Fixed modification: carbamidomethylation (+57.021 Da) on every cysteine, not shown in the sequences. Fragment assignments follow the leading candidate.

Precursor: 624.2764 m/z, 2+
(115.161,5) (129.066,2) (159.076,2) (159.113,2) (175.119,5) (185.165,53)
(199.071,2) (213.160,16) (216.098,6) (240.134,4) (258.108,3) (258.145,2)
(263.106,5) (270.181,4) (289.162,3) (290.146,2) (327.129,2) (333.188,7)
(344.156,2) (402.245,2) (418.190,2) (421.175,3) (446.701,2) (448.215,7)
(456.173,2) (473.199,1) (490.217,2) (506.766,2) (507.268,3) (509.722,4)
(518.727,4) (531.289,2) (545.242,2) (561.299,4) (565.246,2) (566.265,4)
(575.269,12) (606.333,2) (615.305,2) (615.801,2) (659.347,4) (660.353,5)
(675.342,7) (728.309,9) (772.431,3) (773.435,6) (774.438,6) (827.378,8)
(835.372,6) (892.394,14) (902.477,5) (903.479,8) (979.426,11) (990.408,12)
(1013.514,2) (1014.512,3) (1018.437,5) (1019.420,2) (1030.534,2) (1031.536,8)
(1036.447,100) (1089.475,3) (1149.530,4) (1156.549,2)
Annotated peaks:
565.246,y5
728.309,y6 +Y
827.378,y7 +V
990.408,y8 +M[+31.9898]
1089.475,y9 +V
545.242,y9++
159.076,b2 +AS
258.145,b3 +V
421.175,b4 +M[+31.9898]
240.134,b3-H2O
Top hit: ASVM[+31.9898]VYDDTSK
Match probability: 40%
Competing matches: something unlisted [60%]
Observed mass: 1246.538 Da

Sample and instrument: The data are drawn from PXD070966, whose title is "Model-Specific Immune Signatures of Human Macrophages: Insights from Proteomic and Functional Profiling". Taxonomy: Homo sapiens. Cells lysed in RIPA buffer with protease and phosphatase inhibitors; 25 µg protein digested with the iST kit (trypsin, 2 h) on a PreON robot; label-free LC-MS/MS on an Orbitrap Exploris 480. Cleavage enzyme: trypsin. Tandem mass spectra were obtained on Orbitrap Exploris 480 by means of HCD fragmentation.